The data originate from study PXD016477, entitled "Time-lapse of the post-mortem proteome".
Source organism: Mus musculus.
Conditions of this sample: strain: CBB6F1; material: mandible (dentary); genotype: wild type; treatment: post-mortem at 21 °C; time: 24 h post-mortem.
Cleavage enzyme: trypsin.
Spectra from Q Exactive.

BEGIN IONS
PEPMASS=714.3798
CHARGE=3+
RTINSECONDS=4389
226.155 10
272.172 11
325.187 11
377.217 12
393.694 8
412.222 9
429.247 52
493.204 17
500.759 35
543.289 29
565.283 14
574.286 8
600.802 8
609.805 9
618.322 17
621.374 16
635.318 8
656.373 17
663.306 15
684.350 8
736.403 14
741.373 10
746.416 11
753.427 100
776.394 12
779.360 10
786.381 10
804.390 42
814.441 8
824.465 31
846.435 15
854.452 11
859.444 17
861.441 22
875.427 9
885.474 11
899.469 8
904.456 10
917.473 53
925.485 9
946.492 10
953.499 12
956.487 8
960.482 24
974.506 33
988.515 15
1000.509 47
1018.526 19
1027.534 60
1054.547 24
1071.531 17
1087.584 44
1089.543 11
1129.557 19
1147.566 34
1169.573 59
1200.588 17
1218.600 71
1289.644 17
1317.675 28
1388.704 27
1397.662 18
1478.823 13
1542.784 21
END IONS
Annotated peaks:
325.187: internal PLN
377.217: y7++
412.222: y4-NH3
429.247: y4
493.204: internal PEEH
543.289: y5
621.374: internal PLNPKA
635.318: a6
656.373: y6
663.306: b6
736.403: y7-NH3
753.427: y7
824.465: y8
953.499: y9
956.487: b9-H2O
974.506: b9
1054.547: y10
1087.584: b10
1317.675: b12
1388.704: b13
1478.823: y14
Peptide: VAPEEHPTLLTEAPLNPKAN
How sure: highly likely
Competing matches: none close
PTMs: none
Chemical formula: C95H153N25O31
Theoretical neutral mass: 2140.1164 Da
Matched intensity: 38%
Measured neutral mass: 2140.118 Da
Termini: one end was not made by the enzyme
Residues whose order the peaks leave open: V1-H6, P7-L9, P17-N20